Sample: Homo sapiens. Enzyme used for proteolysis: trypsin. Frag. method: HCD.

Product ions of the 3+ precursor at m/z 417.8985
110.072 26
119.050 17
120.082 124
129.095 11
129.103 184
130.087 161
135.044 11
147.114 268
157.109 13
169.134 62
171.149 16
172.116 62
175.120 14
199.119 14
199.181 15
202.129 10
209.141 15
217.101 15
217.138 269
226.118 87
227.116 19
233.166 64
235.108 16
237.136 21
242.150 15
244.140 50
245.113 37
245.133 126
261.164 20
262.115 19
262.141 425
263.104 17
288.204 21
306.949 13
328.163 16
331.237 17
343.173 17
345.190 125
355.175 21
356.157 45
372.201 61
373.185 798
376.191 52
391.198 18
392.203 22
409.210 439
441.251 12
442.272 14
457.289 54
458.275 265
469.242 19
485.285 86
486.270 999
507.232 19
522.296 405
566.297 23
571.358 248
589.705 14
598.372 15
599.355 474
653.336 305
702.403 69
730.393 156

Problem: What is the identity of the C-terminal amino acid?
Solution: K, that is, lysine.

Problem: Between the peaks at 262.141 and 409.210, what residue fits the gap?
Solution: The gap equals 147.069 and corresponds to phenylalanine (F), which has a residue mass of 147.068.

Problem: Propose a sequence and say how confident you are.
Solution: {"RSQ[Deamidated]LLMLFDK": 0.99}

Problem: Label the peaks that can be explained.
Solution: 147.11: y1 | 262.14: y2 | 409.21: y3 | 522.30: y4 | 653.34: y5 | 244.14: b2 | 373.19: b3 | 486.27: b4 | 599.36: b5 | 730.39: b6 | 129.10: y1-H2O | 130.09: y1-NH3 | 245.11: y2-NH3 | 391.20: y3-H2O | 227.12: b2-NH3 | 355.18: b3-H2O | 356.16: b3-NH3 | 469.24: b4-NH3 | 345.19: a3 | 458.28: a4 | 571.36: a5 | 702.40: a6 | 217.14: internal LM-CO | 235.11: internal FD-CO | 245.13: internal LM | 263.10: internal FD | 376.19: internal LFD | 392.20: internal MLF | 507.23: internal MLFD | 120.08: immonium F

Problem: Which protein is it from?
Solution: GATOR1 complex protein NPRL3 (NPRL3, Q12980), residues 537 to 546.

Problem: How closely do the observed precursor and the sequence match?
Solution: Theoretical m/z = 417.8970, thus error = +3.5 ppm.

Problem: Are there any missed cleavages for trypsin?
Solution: After R1; 1 in total.

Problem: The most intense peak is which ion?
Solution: The peak at m/z 486.270 comes from b4, that is, the first 4 residues (RSQL), charge 1+.